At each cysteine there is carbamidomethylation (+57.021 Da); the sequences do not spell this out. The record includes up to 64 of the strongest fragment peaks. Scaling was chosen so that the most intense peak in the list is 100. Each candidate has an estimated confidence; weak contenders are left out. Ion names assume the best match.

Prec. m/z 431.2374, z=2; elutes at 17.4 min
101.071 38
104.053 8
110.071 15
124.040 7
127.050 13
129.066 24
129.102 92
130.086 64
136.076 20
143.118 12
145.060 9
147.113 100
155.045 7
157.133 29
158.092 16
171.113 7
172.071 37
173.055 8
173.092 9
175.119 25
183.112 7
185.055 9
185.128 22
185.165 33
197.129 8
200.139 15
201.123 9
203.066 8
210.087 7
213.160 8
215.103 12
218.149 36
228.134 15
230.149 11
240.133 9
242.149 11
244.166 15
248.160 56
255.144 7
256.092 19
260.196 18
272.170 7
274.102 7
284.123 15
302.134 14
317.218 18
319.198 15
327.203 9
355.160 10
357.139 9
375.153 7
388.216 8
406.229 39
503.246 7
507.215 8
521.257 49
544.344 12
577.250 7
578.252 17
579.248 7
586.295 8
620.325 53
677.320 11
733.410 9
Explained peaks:
mz,ion
147.113,y1+ +K
248.160,y2+ +T
319.198,y3+ +A
406.229,y4+ +S
521.257,y5+ +D
620.325,y6+ +V
733.410,y7+ +I
129.066,b2+ +GA
242.149,b3+ +I
129.102,y1-H2O+
130.086,y1-NH3+
230.149,y2-H2O+
388.216,y4-H2O+
503.246,y5-H2O+
101.071,a2+
256.092,int(DSA-H2O)
274.102,int(DSA)
284.123,int(VDS-H2O)
302.134,int(VDS)
375.153,int(DSAT)
Call: GAIVDSATK (secure)
Error: -0.1 ppm
Intensity explained: 52%
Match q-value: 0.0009
Precursor neutral mass: 860.460 Da
Stretches of unproven order: G1-A2

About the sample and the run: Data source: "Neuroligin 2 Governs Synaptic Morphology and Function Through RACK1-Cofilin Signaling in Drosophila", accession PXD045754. Sample organism: Drosophila melanogaster. Conditions of this sample: extract: affinity pull-down. Digested with trypsin. Measured on Q Exactive (HCD).